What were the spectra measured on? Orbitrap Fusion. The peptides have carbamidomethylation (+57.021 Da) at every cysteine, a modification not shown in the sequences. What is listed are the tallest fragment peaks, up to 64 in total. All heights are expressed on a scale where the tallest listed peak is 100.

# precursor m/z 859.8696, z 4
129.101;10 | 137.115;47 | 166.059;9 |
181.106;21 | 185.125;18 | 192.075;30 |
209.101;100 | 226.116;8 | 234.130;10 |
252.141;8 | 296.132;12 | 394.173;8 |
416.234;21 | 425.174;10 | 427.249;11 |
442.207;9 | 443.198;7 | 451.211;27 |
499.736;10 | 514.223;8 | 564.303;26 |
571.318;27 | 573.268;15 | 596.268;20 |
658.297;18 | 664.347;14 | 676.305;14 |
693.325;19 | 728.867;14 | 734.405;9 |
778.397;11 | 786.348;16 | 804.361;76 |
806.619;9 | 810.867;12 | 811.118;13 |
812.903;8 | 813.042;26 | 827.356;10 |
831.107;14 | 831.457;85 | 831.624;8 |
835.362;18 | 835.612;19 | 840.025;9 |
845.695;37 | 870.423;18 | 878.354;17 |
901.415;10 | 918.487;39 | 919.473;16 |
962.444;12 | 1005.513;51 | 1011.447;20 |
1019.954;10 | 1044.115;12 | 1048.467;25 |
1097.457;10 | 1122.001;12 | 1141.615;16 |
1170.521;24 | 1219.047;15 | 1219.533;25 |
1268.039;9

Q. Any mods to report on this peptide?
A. Modified: yes (a heavy SILAC label on K5, phosphorylation on S13, phosphorylation on S16, a heavy SILAC label on K21 and a heavy SILAC label on R30).

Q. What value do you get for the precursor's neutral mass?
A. 3435.449 Da, calculated as (m/z − 1.00728) × 4.

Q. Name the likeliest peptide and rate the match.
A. AHSEK(+8)DQPPFGDS(ph)DDS(ph)VEADK(+8)SSPGIHLER(+10), 0.99

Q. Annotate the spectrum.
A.
209.101 b2
831.457 y7
804.361 b7
1005.513 y9
918.487 y8
451.211 b8(2+)
571.318 y10(2+)
564.303 y4
1219.533 y22-98(2+)
416.234 y7(2+)
181.106 a2
1011.447 y18-98(2+)
835.612 precursor-98(4+)+i
185.125 y1
658.297 b6-18
835.362 precursor-98(4+)
870.423 y16-98(2+)
878.354 y23(3+)
786.348 b7-18
1141.615 y10
573.268 b10(2+)
664.347 y12(2+)
676.305 b6
728.867 y13(2+)
296.132 b3
778.397 y14(2+)
427.249 y3
425.174 b4
901.415 b8
1097.457 y20-98(2+)
499.736 b9(2+)
442.207 b8-18(2+)
734.405 y6
1268.039 y23-98(2+)
514.223 int. PPFGD
252.141 int. K(+8)D
226.116 int. QP
812.903 y15-98(2+)
394.173 b7-17(2+)

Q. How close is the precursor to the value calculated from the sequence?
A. That is an error of -0.3 ppm, since the calculated m/z is 859.8699.

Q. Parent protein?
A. Mediator of DNA damage checkpoint protein 1 (MDC1, Q14676), residues 483 to 512.

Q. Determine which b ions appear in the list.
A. b2, b3, b4, b6, b7, b8, b9 and b10.

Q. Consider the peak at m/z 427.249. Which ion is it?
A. The identity of the m/z 427.249 peak is y3: the last 3 residues (LER), charge 1+.